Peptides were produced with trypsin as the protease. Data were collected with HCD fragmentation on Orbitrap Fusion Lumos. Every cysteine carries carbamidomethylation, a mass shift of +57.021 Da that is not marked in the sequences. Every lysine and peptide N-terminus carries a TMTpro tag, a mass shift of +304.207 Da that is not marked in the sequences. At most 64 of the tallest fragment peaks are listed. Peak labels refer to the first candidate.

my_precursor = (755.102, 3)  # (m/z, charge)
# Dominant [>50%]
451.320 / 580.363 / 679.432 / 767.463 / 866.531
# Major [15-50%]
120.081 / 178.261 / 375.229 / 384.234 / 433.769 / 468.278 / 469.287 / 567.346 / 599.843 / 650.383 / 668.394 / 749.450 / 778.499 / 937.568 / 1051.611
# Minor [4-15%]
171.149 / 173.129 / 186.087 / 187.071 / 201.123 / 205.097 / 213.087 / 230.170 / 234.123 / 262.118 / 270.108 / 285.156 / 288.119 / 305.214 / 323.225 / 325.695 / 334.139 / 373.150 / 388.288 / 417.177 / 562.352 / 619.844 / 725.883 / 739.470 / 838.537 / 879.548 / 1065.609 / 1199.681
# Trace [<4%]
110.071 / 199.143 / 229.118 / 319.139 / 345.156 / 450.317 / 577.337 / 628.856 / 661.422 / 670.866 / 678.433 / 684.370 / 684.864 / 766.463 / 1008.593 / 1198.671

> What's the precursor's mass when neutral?
2262.284 Da, obtained as 3 × (m/z − 1.00728).

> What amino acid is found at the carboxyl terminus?
The residue is lysine (K).

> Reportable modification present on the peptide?
No.

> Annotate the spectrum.
451.32: y1 +K | 580.36: y2 +E | 679.43: y3 +V | 778.50: y4 +V | 879.55: y5 +T | 1008.59: y6 +E | 1065.61: y7 +G | 468.28: b1 +Y | 567.35: b2 +V | 668.39: b3 +T | 767.46: b4 +V | 866.53: b5 +V | 937.57: b6 +A | 1051.61: b7 +N | 1198.67: b8 +F | 562.35: y2-H2O | 661.42: y3-H2O | 650.38: b3-H2O | 749.45: b4-H2O | 739.47: a4 | 838.54: a5 | 171.15: int VV-CO | 173.13: int VT-CO | 186.09: int AN | 187.07: int GE | 199.14: int VV | 201.12: int VT | 205.10: int FG | 229.12: int VE | 234.12: int NF-CO | 262.12: int NF | 270.11: int GET-H2O | 285.16: int VAN | 288.12: int GET | 319.14: int NFG | 334.14: int FGE | 120.08: imm(F) | 305.21: intact tag | 1199.68: b8 isotope

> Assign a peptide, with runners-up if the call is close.
- YVTVVANFGETVVEK | 99%

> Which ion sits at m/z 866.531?
mz=866.531; ion=b5; description=the first 5 residues (YVTVV), charge 1+

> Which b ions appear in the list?
b1, b2, b3, b4, b5, b6, b7 and b8.